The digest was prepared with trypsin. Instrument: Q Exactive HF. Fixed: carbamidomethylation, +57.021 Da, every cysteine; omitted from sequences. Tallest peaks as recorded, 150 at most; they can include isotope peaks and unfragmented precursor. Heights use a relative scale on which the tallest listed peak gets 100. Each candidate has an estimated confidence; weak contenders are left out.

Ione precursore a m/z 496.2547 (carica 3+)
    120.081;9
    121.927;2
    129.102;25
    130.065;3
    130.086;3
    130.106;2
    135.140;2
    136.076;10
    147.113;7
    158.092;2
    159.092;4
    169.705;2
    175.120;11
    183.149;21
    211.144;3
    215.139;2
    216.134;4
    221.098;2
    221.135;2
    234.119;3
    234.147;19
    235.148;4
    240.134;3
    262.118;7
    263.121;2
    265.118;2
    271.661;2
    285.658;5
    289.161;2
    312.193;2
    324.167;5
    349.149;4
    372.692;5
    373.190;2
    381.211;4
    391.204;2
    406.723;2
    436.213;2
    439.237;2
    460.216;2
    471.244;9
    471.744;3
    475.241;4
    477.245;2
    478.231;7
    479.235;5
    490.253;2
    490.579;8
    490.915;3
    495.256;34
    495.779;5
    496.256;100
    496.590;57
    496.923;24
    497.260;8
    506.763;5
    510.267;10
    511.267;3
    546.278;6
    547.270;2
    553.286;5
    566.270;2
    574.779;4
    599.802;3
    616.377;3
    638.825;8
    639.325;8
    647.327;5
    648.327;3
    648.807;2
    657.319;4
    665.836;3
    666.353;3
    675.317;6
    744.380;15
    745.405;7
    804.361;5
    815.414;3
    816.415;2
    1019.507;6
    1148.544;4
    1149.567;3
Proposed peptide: RRQELEEAWNR
Reliability: 0.99
Mods: none
Chemical formula: C62H99N23O20
Monoisotopic mass: 1485.7437 Da
Precursor error: -0.9 ppm
Bonds covered: 9 of 10
Observed mass: 1485.742 Da
Order not shown by the fragments: R2-Q3
What each peak is: {"175.120": "y1", "289.161": "y2", "475.241": "y3", "546.278": "y4", "675.317": "y5", "804.361": "y6", "665.836": "y10^2", "221.135": "b3^2", "285.658": "b4^2", "406.723": "b6^2", "471.244": "b7^2", "506.763": "b8^2", "599.802": "b9^2", "158.092": "y1-17", "657.319": "y5-18", "553.286": "b4-17", "490.253": "p-18^3", "490.579": "p-17^3", "496.256": "p^3", "159.092": "imm W", "471.744": "b7^2 13C", "490.915": "p-17^3 13C", "496.590": "p^3 13C", "496.923": "p^3 13C2", "497.260": "p^3 13C3"}